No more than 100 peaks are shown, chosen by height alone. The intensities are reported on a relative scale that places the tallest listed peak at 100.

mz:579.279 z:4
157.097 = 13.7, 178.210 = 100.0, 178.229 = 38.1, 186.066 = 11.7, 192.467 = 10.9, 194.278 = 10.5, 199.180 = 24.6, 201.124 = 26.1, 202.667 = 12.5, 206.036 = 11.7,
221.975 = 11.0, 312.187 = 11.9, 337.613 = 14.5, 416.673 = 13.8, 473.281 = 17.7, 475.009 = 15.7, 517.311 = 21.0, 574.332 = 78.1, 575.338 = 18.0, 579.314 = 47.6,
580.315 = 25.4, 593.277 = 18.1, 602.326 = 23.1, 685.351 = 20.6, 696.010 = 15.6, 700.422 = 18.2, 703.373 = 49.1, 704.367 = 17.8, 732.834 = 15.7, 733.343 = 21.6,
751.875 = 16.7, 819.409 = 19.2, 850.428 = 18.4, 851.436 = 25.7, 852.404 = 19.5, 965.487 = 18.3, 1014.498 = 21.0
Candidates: {"VGNC(cam)NTPKPSFFDFEGK(gg)QK": "85%", "VGNC(cam)NTPKPSFFDFEGKQK(gg)": "5%"}
Elemental formula: C102H152N28O32S
Share of listed intensity explained: 24%
Cleavages seen: 5 of 18
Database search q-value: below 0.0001
Source protein: Acyl-CoA-binding domain-containing protein 6 (ACBD6, Q9BR61)
Order taken from the database: V1-G2, N3-D13, K17-K19
Fragment ions (first sequence): 517.311 -> y3 | 574.332 -> y4 | 703.373 -> y5 | 157.097 -> b2 | 732.834 -> b13^2+ | 593.277 -> b11-17^2+ | 575.338 -> y4 M+1

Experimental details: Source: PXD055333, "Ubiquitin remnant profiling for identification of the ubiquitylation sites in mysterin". The biological material was derived from Homo sapiens. Proteolysis was carried out with trypsin. Acquired on Orbitrap Fusion Lumos with HCD.